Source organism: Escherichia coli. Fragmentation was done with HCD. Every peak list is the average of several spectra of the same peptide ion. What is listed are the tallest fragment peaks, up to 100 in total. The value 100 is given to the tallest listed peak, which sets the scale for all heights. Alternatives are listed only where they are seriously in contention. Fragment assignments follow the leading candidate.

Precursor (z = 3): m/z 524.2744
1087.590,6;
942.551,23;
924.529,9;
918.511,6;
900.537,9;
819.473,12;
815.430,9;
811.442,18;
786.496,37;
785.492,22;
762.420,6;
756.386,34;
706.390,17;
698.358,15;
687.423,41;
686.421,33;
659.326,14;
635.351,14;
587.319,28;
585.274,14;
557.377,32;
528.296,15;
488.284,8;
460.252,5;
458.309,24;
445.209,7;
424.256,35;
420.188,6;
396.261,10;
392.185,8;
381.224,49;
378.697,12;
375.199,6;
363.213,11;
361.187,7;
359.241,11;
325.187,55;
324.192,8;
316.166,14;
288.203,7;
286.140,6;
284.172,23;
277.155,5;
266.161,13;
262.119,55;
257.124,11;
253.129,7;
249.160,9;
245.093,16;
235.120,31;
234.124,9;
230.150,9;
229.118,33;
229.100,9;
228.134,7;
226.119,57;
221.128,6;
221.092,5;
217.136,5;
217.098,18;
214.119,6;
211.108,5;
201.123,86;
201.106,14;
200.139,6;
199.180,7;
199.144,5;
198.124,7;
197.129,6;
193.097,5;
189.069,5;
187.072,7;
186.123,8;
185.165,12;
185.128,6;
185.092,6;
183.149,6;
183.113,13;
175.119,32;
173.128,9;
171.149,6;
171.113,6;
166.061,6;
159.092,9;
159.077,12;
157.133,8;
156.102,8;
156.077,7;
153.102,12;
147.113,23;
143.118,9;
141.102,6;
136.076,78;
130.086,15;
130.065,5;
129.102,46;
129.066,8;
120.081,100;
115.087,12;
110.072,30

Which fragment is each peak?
{"immonium H": 110.072, "immonium F": 120.081, "y1-H2O": 129.102, "y1-NH3": 130.086, "immonium Y": 136.076, "y1": 147.113, "a2": 198.124, "b2": 226.119, "y2-H2O": 266.161, "y2": 284.172, "b3": 325.187, "y3-H2O": 363.213, "y6++": 378.697, "y3": 381.224, "internal YLD": 392.185, "a4": 396.261, "b4": 424.256, "y4": 528.296, "b5": 587.319, "y6": 756.386, "b7": 815.430}

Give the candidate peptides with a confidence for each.
PQVVYLDPMFPHK 99%

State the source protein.
Ribosomal RNA small subunit methyltransferase J (rsmJ, P68567), residues 165 to 177.

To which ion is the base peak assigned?
mz=120.081; ion=immonium F; description=the immonium ion of phenylalanine